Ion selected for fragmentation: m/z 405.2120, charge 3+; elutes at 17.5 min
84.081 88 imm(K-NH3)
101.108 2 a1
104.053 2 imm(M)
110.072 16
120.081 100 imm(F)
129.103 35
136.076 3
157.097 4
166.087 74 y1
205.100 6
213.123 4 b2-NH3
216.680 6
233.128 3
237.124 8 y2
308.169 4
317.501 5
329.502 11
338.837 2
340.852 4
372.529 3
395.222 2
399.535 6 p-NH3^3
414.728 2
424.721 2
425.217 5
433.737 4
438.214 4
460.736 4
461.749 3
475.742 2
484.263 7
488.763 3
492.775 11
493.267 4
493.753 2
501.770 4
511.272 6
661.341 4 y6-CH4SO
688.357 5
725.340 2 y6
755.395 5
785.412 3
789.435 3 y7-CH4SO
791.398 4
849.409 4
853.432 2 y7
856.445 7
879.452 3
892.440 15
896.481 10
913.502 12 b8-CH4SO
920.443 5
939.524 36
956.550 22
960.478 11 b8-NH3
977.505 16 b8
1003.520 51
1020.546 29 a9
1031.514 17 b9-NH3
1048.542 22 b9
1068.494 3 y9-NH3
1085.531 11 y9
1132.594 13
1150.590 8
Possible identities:
* KTMKM[Oxidation]RGQAF (98%)
PTMs: oxidation on M5 | Calculated monoisotopic mass: 1212.6107 Da | Mass error: +2.8 ppm | Explained intensity: 54% | Bond coverage: 5 of 9 | Observed mass: 1212.614 Da | Order not shown by the fragments: T2-M3, M5-Q8

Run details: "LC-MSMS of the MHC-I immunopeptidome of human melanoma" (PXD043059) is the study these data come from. The analysed material came from Homo sapiens. Recorded for this sample: extract: MHC class I immunoprecipitated peptides. The workflow contained no protease digestion step. Measurements were performed with orbitrap as the instrument.